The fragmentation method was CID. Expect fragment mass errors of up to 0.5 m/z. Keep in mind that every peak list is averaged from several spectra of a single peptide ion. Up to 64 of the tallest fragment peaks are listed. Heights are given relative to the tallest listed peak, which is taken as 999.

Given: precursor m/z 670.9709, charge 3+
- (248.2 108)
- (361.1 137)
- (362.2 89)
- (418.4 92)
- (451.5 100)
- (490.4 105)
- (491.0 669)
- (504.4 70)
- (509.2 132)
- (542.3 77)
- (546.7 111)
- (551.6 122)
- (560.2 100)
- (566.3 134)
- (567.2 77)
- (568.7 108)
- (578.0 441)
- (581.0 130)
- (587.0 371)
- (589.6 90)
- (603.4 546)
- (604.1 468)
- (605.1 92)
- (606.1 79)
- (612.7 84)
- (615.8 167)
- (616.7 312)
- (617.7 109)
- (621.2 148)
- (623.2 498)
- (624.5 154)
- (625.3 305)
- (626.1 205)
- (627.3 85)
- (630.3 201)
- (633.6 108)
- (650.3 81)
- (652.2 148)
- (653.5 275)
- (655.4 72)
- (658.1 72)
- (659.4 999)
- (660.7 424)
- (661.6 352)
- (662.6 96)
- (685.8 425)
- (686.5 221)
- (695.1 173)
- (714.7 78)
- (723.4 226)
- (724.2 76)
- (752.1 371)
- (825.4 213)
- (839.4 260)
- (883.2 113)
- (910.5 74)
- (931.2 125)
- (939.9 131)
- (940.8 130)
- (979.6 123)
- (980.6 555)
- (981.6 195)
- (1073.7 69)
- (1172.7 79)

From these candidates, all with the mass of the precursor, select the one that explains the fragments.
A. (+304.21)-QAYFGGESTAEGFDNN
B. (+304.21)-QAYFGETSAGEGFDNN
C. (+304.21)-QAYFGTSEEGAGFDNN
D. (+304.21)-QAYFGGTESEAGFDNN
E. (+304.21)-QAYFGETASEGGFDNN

E.

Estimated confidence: almost certain
Assigned peaks: y4+ (509.2), y5+ +G (566.3), y6+ +G (623.2), y8+ +SE (839.4), y9+ +A (910.5), b2+ +(+304.21)-QA (504.4), b8+ (1172.7), b8++ (587.0), b9++ +S (630.3), b10++ +E (695.1), b11++ +G (723.4), b13++ +GF (825.4), b14++ +D (883.2), b15++ +N (939.9), b3-NH3+ (650.3), b8-H2O++ (578.0), b10-H2O++ (685.8), b15-H2O++ (931.2), b12++ or y7+ (752.1)